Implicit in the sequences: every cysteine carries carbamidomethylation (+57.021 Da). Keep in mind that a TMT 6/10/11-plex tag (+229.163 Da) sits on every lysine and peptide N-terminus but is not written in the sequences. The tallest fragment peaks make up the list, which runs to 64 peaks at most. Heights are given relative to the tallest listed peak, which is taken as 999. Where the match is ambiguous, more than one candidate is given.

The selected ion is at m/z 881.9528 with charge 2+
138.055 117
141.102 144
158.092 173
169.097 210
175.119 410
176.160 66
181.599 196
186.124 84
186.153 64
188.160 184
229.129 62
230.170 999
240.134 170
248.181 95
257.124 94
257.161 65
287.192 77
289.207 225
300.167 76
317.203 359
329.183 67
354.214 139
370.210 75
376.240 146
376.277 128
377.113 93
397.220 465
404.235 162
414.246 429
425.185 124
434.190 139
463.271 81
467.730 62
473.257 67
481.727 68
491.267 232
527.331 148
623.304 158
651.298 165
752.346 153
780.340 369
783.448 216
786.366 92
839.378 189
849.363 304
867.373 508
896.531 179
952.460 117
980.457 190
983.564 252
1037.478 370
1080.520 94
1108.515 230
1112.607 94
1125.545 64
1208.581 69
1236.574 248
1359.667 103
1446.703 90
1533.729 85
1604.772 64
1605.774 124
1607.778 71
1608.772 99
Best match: SSSCESLGAQLPAAR, 0.99
Calculated monoisotopic mass: 1761.8882 Da
Precursor mass error: +1.6 ppm
Explained intensity: 80%
Bonds covered: 13 of 14
Protein: Phosphatidylinositol-3,5-bisphosphate 3-phosphatase MTMR2 (Mtmr2, A6JN73)
Residues: 4-18
Residues the ladder does not order: none
Ions assigned:
y_1	175.12
y_4	414.25
y_5	527.33
y_8	783.45
y_9	896.53
y_10	983.56
y_11	1112.61
y_13	1359.67
b_1	317.20
b_2	404.24
b_3	491.27
b_4	651.30
b_5	780.34
b_6	867.37
b_7	980.46
b_8	1037.48
b_9	1108.52
b_10	1236.57
b_12	1446.70
y_1-NH3	158.09
y_2-NH3	229.13
y_3-NH3	300.17
y_4-NH3	397.22
b_3-H2O	473.26
b_6-H2O	849.36
a_1	289.21
a_2	376.24
a_3	463.27
a_4	623.30
a_5	752.35
a_6	839.38
a_7	952.46
a_9	1080.52
a_10	1208.58
internal-PA-CO	141.10
internal-PA	169.10
internal-PAA	240.13
internal-GAQ	257.12
internal-SLGA	329.18
internal-LGAQ	370.21
internal-SCE	377.11
intact tag	230.17

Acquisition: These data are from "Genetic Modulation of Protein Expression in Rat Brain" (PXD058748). Taxon: Rattus norvegicus. The enzyme used for digestion was trypsin. These are HCD spectra acquired on Orbitrap Fusion.